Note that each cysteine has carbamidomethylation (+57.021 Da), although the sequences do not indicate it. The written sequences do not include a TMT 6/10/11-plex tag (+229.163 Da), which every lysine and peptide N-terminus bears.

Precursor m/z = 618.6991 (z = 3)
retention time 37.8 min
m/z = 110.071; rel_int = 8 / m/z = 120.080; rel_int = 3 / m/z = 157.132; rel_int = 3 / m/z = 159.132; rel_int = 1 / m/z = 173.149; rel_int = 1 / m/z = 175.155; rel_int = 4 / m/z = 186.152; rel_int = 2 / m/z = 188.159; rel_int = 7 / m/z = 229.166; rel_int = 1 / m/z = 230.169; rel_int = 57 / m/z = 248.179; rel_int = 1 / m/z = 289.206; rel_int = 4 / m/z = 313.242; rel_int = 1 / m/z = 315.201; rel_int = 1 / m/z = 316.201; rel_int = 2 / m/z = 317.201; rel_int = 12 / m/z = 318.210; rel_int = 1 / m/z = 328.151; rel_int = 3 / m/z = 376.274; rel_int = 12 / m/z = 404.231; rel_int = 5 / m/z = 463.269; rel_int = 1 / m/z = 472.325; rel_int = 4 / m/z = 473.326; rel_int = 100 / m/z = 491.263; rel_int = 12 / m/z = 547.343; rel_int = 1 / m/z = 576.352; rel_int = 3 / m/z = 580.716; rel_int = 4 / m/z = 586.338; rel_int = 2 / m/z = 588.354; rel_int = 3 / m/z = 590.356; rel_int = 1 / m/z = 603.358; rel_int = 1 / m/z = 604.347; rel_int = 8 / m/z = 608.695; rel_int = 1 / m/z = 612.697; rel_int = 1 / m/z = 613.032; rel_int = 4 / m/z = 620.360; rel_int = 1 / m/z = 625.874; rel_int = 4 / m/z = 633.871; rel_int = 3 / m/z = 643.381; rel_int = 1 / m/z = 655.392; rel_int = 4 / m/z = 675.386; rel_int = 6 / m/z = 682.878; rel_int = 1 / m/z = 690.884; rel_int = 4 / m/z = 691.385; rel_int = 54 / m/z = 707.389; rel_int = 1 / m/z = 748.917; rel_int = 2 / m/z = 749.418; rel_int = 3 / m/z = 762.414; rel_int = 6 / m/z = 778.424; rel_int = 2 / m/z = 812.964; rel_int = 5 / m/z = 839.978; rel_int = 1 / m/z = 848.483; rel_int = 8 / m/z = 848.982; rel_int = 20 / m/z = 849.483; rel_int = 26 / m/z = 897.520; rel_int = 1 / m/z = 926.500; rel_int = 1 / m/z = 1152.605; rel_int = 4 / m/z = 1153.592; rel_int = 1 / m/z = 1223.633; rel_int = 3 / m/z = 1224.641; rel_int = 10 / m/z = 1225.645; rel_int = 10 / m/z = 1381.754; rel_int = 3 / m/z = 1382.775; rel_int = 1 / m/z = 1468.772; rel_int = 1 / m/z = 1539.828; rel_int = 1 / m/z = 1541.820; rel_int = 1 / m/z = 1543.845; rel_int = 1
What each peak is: 376.27: y1 +K | 473.33: y2 +P | 588.35: y3 +D | 590.36: y6++ +SFK | 625.87: y7++ +A | 317.20: b1 +S | 404.23: b2 +S | 491.26: b3 +S | 604.35: b4 +I | 675.39: b5 +A | 762.41: b6 +S | 633.87: b8++ +FK | 1381.75: b9 +D | 691.39: b9++ | 586.34: b4-H2O | 682.88: b9-NH3++ | 289.21: a1 | 463.27: a3 | 576.35: a4 | 612.70: precursor-H2O+++ | 620.36: int FKD | 707.39: int SFKD | 120.08: imm. F | 230.17: cleaved tag
Leading candidate: SSSIASFKDPK [high, 99%]
PTMs: only the fixed ones
Share of listed intensity explained: 65%
Bond coverage: 9 of 10
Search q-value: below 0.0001
From protein: Plastin-2 (Lcp1, Q61233)

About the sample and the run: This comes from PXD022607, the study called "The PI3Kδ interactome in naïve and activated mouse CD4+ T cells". The analysed material came from Mus musculus. Sample conditions: material: CD4+ T cell blasts; extract: streptavidin affinity purification; mixed: p110δ-AviTag vs control pull-down, unstimulated vs TCR-stimulated. Digestion: trypsin. Tandem mass spectra were obtained on Q Exactive Plus by means of HCD fragmentation.